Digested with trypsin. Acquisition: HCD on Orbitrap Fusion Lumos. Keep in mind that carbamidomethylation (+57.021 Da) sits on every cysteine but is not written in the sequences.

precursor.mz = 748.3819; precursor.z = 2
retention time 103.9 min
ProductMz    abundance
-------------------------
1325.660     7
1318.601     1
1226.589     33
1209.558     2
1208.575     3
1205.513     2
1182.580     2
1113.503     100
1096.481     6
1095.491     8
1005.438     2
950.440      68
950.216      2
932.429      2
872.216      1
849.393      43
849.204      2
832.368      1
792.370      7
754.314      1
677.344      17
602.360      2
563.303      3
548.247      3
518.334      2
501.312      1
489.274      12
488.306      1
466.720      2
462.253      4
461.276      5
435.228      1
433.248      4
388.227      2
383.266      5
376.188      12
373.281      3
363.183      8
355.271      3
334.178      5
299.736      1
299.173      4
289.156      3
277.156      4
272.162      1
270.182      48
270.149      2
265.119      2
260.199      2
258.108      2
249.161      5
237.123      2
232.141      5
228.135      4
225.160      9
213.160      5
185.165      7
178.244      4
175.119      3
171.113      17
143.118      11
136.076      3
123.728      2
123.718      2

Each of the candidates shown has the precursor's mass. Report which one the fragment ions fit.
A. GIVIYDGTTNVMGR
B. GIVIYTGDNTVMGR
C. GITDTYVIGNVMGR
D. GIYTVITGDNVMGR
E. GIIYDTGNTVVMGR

The answer is B. The b and y ions that match come to 12 for A, 15 for B, 7 for C, 9 for D and 6 for E.

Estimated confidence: 99%
Interpreted peaks:
y10 1113.503
y9 950.440
b3 270.182
y8 849.393
y11 1226.589
b2 171.113
y6 677.344
a2 143.118
y3 363.183
y10-H2O 1095.491
y7 792.370
internal IV-CO 185.165
y12 1325.660
y10-NH3 1096.481
b4 383.266
internal IV 213.160
internal IY-CO 249.161
y2 232.141
internal IY 277.156
y4 462.253
y10-H2O++ 548.247
y1 175.119
y11-H2O 1208.575
a4 355.271
y5 563.303
immonium Y 136.076
y9-H2O 932.429
internal YT 265.119
internal YT-CO 237.123
y11-NH3 1209.558
y9-H2O++ 466.720
y8-NH3 832.368
internal IYTG 435.228